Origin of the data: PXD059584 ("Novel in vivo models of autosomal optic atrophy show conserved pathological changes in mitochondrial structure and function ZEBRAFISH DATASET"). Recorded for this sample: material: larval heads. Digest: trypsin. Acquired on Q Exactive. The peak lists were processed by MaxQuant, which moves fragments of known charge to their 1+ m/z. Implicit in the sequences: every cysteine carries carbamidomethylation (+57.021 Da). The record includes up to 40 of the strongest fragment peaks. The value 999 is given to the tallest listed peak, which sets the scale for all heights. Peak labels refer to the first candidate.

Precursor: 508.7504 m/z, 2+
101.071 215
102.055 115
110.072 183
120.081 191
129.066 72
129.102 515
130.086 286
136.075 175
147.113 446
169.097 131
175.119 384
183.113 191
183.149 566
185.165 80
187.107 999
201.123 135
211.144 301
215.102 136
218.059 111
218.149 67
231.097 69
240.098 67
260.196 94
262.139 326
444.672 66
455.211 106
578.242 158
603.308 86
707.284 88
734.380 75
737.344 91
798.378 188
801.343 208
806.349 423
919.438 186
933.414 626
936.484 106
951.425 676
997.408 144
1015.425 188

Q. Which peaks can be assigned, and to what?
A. {"y(1) +K": 147.113, "y(2) +D": 262.139, "y(5) +SND": 578.242, "y(6) +E": 707.284, "y(7) +V": 806.349, "y(8) +L": 919.438, "b(2) +PL": 211.144, "y(1)-H2O": 129.102, "y(1)-NH3": 130.086, "b(7)-H2O": 737.344, "a(2)": 183.149, "E immonium": 102.055}

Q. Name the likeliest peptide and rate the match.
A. PLVESNDDK 0.99

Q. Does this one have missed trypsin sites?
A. No site was missed.